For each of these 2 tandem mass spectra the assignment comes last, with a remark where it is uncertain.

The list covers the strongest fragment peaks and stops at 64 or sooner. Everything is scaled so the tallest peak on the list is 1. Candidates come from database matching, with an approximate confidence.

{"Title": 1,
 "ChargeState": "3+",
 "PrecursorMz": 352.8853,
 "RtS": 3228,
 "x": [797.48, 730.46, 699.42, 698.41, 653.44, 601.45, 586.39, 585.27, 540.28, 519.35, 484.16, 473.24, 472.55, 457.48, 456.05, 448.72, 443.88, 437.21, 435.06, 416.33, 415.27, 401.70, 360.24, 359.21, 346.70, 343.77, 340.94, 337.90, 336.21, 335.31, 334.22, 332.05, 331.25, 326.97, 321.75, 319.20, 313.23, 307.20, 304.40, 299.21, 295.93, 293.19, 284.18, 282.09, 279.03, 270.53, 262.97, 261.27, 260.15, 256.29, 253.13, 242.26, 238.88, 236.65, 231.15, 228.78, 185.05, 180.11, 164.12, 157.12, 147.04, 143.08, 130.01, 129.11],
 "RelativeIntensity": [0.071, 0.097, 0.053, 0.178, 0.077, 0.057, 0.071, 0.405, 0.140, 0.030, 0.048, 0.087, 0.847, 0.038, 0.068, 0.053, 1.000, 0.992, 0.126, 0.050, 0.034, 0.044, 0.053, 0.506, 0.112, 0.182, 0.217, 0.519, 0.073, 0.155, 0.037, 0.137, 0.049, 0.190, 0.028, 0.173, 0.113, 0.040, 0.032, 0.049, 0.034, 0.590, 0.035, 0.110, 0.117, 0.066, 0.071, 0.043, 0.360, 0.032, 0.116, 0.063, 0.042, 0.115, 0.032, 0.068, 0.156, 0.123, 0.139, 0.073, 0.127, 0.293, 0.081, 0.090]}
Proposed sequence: [+57.0215]-LREELVLK (confidence 0.85)
Chemical formula: C47H85N13O14; Precursor mass error: +0.2 ppm
Matched peaks: 129.11 = y1-H2O, 143.08 = a1, 147.04 = y1, 164.12 = b2++, 180.11 = y3++, 236.65 = y4++, 260.15 = y2, 293.19 = b4++, 299.21 = a2, 359.21 = y3, 360.24 = y3 isotope, 443.88 = y7++, 585.27 = b4, 586.39 = b4 isotope, 601.45 = y5, 698.41 = b5, 699.42 = b5 isotope, 730.46 = y6, 797.48 = b6

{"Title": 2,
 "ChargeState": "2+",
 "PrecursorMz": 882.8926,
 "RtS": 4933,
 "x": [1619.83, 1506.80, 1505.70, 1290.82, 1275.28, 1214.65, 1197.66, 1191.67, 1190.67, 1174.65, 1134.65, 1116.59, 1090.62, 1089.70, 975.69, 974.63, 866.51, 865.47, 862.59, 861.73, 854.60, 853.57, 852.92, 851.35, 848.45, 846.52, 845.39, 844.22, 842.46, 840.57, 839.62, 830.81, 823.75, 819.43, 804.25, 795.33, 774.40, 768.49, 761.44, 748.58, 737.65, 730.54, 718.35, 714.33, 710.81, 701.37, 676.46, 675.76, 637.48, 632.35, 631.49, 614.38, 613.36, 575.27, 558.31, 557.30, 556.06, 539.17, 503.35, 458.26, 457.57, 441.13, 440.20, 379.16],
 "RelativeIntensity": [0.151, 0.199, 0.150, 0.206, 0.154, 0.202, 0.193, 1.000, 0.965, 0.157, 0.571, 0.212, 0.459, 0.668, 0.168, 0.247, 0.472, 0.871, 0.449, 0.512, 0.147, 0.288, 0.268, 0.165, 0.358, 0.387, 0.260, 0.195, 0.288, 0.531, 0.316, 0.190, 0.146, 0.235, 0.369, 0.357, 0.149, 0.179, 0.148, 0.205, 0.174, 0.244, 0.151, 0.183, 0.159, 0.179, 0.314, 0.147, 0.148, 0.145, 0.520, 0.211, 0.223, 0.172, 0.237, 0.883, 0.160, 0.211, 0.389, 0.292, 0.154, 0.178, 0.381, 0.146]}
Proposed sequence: [+43.0058]-DDTTVTDEDVQNELK (confidence 0.70)
Matched peaks: 458.26 = b4-H2O, 503.35 = y4, 557.30 = b5-H2O, 558.31 = b5-H2O isotope, 575.27 = b5, 631.49 = y5, 632.35 = y5 isotope, 676.46 = b6, 730.54 = y6, 804.25 = y14++, 845.39 = y7, 974.63 = y8, 975.69 = y8 isotope, 1089.70 = y9, 1090.62 = y9 isotope, 1116.59 = b10-H2O, 1134.65 = b10, 1190.67 = y10, 1505.70 = b13

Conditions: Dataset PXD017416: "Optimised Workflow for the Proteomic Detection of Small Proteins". The material is from Bacillus subtilis subsp. subtilis str. 168. Sample details: strain: 168 trp+; material: cells; extract: Lys-C digest; method: LTQ Orbitrap Elite, CID. Peptides were fragmented with CID. MS2 resolution: low (0.5 m/z tolerance).